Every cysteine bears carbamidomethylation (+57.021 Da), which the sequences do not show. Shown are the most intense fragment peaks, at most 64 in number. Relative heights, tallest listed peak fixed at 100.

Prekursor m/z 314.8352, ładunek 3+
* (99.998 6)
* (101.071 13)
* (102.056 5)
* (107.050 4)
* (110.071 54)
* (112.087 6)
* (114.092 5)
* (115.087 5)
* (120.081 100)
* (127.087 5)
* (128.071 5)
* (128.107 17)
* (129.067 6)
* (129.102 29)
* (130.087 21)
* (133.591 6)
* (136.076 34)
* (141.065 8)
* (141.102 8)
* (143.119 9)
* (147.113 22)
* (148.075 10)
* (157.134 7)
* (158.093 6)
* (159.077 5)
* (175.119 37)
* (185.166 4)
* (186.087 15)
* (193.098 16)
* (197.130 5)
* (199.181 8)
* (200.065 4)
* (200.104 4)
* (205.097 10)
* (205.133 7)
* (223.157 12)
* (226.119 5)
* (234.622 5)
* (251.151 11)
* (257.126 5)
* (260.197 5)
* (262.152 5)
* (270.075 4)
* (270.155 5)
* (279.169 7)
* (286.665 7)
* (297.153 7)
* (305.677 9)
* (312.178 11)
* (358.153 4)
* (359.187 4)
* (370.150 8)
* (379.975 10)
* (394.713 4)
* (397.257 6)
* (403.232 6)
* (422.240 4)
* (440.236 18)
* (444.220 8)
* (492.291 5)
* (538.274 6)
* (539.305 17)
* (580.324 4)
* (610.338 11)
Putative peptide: FGGAAVQHR - 99%
Elemental formula: C41H63N15O11
Bonds covered: 6 of 8
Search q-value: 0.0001
Protein match: Gelsolin-like domain-containing protein (A0A8R2HNI6)
Protein's organism: Bombyx mori
Residues the ladder does not order: F1-G2, G3-A4
Fragment annotation:
101.071	Q immonium
110.071	H immonium
112.087	R-NH3 immonium
120.081	F immonium
158.093	y1-NH3
175.119	y1
186.087	int(GGA)
200.104	int(GAA)
205.097	b2
257.126	int(GGAA)
270.155	y4(2+)
305.677	y5(2+)
312.178	y2
440.236	y3
539.305	y4
610.338	y5

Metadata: The sample analysed here came from Bombyx mori. Sample details: material: whole animal; time: pupa, day 3 post-pupation; stage: pupa. Protease: trypsin. For these measurements the instrument was Orbitrap Exploris 480 and fragmentation was done by HCD.